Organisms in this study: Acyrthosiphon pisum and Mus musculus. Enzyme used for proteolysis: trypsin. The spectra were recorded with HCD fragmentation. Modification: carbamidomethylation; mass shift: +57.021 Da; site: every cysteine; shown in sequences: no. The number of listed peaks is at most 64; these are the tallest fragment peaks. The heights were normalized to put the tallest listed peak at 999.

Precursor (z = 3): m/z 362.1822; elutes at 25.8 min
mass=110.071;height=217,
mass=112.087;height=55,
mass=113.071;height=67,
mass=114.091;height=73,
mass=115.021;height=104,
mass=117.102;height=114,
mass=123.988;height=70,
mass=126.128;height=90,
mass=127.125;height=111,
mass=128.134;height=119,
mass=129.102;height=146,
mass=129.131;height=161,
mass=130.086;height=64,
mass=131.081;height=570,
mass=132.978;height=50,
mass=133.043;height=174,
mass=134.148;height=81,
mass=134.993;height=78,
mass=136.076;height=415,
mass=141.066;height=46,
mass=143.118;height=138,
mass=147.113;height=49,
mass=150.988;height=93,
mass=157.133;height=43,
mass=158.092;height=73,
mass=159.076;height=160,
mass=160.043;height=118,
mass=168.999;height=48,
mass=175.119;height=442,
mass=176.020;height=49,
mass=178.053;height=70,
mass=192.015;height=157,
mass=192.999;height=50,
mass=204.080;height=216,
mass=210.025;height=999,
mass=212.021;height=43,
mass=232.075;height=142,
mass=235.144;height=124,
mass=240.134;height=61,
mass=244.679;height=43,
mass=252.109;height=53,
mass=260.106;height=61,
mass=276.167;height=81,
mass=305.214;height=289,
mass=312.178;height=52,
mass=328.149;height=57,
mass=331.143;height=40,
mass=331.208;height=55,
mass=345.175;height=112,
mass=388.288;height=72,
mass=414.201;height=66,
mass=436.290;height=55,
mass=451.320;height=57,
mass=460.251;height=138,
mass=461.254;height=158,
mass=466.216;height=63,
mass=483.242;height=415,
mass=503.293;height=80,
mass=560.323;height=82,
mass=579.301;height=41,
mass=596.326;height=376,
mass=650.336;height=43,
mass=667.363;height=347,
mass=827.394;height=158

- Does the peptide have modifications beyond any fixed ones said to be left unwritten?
  No, nothing to report.

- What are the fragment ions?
  110.071 is imm H | 112.087 is imm R-NH3 | 131.081 is a2 | 133.043 is imm C(cam) | 141.066 is b2-H2O | 158.092 is y1-NH3 | 159.076 is b2 | 175.119 is y1 | 240.134 is b3-H2O | 312.178 is y2 | 331.143 is int AVC | 414.201 is y7++ | 466.216 is y4-NH3 | 483.242 is y4 | 579.301 is y5-NH3 | 596.326 is y5 | 650.336 is y6-NH3 | 667.363 is y6 | 827.394 is y7

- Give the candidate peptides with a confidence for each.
  SAVCALGNHR
Assignment confidence: confident, 99%

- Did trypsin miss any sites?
  Count: 0.